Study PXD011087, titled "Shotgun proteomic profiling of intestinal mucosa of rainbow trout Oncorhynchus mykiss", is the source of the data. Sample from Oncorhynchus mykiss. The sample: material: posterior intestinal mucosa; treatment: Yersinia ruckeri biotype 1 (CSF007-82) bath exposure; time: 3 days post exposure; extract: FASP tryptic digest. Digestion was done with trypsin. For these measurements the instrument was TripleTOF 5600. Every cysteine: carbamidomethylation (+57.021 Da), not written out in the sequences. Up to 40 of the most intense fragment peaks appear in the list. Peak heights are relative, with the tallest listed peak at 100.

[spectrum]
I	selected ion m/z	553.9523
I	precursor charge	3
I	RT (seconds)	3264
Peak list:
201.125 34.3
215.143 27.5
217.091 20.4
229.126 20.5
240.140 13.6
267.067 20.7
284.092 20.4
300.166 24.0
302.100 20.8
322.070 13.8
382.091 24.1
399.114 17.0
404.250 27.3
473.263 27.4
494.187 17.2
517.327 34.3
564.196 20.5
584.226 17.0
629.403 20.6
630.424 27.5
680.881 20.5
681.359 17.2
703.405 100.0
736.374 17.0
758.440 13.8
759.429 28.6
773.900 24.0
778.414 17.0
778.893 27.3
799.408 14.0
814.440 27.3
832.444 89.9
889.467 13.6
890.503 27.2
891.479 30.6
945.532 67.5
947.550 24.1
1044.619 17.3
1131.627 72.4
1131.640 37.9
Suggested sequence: NGEDISVLEGELKEK
Probability correct: 90%
Modifications: none
Formula: C70H118N18O28
Calculated monoisotopic mass: 1658.8363 Da
Error: -0.7 ppm
Intensity explained: 49%
Backbone bonds with an ion: 6 of 14
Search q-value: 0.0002
Taxon: Oncorhynchus mykiss
Precursor neutral mass: 1658.835 Da
Peak annotations: internal IS at 201.125; b3-NH3 at 284.092; internal GED at 302.100; b4-NH3 at 399.114; y3 at 404.250; y8++ at 473.263; y4 at 517.327; y6 at 703.405; y13-NH3++ at 736.374; y7-H2O at 814.440; y7 at 832.444; y8 at 945.532; y10 at 1131.627